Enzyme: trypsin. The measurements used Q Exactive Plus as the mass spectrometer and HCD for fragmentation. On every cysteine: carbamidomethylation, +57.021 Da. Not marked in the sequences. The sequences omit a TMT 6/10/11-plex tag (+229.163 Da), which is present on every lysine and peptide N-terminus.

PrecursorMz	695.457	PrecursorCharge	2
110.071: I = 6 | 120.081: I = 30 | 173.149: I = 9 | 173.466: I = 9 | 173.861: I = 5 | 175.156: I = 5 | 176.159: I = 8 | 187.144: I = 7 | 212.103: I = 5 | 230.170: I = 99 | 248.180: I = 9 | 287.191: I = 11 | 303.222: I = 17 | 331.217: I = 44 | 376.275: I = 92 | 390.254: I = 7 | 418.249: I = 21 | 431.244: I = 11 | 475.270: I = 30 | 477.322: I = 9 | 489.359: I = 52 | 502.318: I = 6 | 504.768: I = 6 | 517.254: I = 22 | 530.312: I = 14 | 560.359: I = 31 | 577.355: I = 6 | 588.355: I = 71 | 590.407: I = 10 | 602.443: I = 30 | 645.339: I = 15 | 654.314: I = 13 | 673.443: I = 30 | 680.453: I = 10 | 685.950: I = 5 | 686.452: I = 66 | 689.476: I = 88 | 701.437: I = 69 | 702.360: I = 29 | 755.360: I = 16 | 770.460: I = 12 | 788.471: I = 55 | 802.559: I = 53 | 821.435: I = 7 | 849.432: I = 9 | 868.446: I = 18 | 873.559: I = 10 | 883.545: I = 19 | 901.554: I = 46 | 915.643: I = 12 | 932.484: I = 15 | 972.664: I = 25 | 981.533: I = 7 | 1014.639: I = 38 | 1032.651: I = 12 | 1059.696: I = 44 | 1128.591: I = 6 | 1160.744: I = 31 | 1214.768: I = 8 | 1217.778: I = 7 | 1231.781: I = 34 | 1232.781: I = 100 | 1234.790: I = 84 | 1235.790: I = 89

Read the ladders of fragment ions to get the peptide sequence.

The precursor ion at m/z 695.457 carries charge 2+, so its neutral mass is 1388.899 Da.

The y series goes from the C-terminus, and its starting value is water plus a proton (19.018):
y1 376.275: +357.257 = K(+229.16)
y2 489.359: +113.084 = L/I
y3 602.443: +113.084 = L/I
y4 689.476: +87.033 = S
y5 802.559: +113.083 = L/I
y6 915.643: +113.084 = L/I
y7 972.664: +57.021 = G
y8 1059.696: +87.032 = S
Taking the last y ion from MH+ leaves 330.21 = T with the terminal +229.16

b ions, from the N-terminus, starting at a proton (1.007):
b1 331.217: +330.210 = T with the terminal +229.16
b2 418.249: +87.032 = S
b3 475.270: +57.021 = G
b4 588.355: +113.085 = L/I
b5 701.437: +113.082 = L/I
b6 788.471: +87.034 = S
b7 901.554: +113.083 = L/I
b8 1014.639: +113.085 = L/I
Difference between MH+ less water and the last b ion: 357.26 = K(+229.16)

matched_peptide = TSGLLSLLK; calculated_mass = 1388.901 Da. Caveat: nothing in these steps tells L from I.

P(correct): 0.99
Assigned peaks:
- y1, 376.275
- y2, 489.359
- y3, 602.443
- y4, 689.476
- y5, 802.559
- y6, 915.643
- y7, 972.664
- y8, 1059.696
- b1, 331.217
- b2, 418.249
- b3, 475.270
- b4, 588.355
- b5, 701.437
- b6, 788.471
- b7, 901.554
- b8, 1014.639
- b6-18, 770.460
- b7-18, 883.545
- a1, 303.222
- a2, 390.254
- a4, 560.359
- a5, 673.443
- a7, 873.559
- p-18^2+, 686.452
- cleaved tag, 230.170